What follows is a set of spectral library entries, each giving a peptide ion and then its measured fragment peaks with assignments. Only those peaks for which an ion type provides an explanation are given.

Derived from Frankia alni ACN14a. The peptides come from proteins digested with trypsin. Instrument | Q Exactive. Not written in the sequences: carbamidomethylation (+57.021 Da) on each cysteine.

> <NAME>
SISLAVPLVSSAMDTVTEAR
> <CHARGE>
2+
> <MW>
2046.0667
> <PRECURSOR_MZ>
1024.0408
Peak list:
(173.129;57) [a2]; (175.119;42) [y1]; (183.149;36) [internal PL-CO]; (185.128;15) [internal LA]
(201.123;91) [b2]; (211.144;54) [internal PL]; (246.156;57) [y2]; (254.150;43) [internal SLA-H2O]
(270.145;72) [b3-H2O]; (272.160;116) [internal SLA]; (288.156;50) [b3]; (310.213;33) [internal VPL]
(371.230;42) [internal SLAV]; (383.229;126) [b4-H2O]; (401.240;35) [b4]; (444.282;39) [a5]
(454.266;237) [b5-H2O]; (472.277;108) [b5]; (476.247;23) [y4]; (543.351;19) [a6]
(553.336;48) [b6-H2O]; (571.348;20) [b6]; (676.363;126) [y6]; (738.871;28) [y14++]
(791.389;31) [y7]; (922.431;43) [y8]; (993.467;41) [y9]; (1080.499;56) [y10]
(1167.533;193) [y11]; (1266.601;79) [y12]; (1379.682;29) [y13]; (1458.729;31) [y14-H2O]
(1459.729;37) [y14-H2O 13C]; (1476.739;999) [y14]; (1575.810;73) [y15]; (1646.850;33) [y16]
END
Reliability: very high